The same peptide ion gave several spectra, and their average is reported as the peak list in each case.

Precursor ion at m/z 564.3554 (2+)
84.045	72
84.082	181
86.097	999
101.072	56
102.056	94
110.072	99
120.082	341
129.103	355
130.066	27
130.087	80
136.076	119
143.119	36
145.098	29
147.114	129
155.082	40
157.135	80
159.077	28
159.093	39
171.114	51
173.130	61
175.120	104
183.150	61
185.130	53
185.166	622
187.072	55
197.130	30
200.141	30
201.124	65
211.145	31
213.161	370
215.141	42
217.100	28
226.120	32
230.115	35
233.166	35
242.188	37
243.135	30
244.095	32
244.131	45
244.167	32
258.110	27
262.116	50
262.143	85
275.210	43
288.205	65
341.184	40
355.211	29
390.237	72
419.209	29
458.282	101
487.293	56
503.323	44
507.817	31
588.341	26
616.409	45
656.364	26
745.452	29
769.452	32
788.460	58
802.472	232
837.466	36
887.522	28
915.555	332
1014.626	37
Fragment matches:
y1 147.114
y2 262.143
y3 390.237
y4 503.323
y5 616.409
y6 745.452
y7 802.472
y8 915.555
y8 2+ 458.282
y9 1014.626
y9 2+ 507.817
b2 213.161
y1-H2O 129.103
y1-NH3 130.087
y2-H2O 244.131
a2 185.166
int. IG-CO 143.119
int. GE-CO 159.077
int. IG 171.114
int. GE 187.072
int. EL-CO 215.141
int. LK 242.188
int. EL 243.135
imm. E-H2O 84.045
imm. K-NH3 84.082
imm. L/I 86.097
imm. E 102.056
Likeliest peptide: IVIGELLKDK
Est. probability: 0.99
Lower-ranked matches: none close
PTMs: none | Molecular formula: C52H94N12O15 | Theoretical neutral mass: 1126.6962 Da | Cleavages seen: 9 of 9 | Stretches of unproven order: none

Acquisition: Sample: Escherichia coli. Frag. method: HCD.